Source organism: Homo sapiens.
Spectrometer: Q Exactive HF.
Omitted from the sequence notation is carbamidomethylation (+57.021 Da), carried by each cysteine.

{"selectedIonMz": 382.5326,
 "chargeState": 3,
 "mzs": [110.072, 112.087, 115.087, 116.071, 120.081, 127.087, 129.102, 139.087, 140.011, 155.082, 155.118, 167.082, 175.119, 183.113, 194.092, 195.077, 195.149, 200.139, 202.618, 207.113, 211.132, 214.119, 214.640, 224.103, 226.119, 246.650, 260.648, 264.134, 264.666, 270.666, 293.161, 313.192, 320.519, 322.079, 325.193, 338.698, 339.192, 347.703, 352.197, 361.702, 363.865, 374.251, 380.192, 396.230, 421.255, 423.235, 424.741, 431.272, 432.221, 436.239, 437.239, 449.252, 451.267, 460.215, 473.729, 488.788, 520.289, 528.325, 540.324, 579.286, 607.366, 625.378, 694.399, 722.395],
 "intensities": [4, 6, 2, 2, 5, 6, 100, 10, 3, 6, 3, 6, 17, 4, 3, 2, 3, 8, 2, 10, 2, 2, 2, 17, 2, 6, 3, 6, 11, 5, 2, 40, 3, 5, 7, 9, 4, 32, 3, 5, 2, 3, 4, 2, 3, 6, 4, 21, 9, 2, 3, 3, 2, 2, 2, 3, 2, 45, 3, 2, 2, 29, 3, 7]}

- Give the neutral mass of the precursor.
  1144.576 Da [(m/z − 1.00728) × 3].

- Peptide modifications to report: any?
  Reportable modification: yes; phosphorylation on S5.

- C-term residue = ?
  Arginine, symbol R.

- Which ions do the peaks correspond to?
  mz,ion
112.087,imm R-NH3
120.081,b3-H2O^2+
127.087,GP-CO internal
155.082,GP internal
175.119,y1
183.113,b2-NH3
200.139,b2
226.119,PGA internal
260.648,b6-H3PO4^2+
264.666,y5^2+
313.192,y6^2+
322.079,GPS(+79.97) internal
347.703,y7-H3PO4^2+
374.251,y3
396.230,y8-H3PO4^2+
423.235,b5-H3PO4
424.741,y9-H3PO4^2+
431.272,y4
451.267,PPGAK internal
473.729,y9^2+
488.788,y10-H3PO4^2+
520.289,b6-H3PO4
528.325,y5
625.378,y6
694.399,y7-H3PO4

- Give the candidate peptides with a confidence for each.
  AKGPS(+79.97)PPGAKR 99%

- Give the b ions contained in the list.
  b2.

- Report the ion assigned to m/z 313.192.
  m/z 313.192 represents y6^2+, namely the last 6 residues (PPGAKR), charge 2+.

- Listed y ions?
  y1, y3, y4, y5, y6 and y9.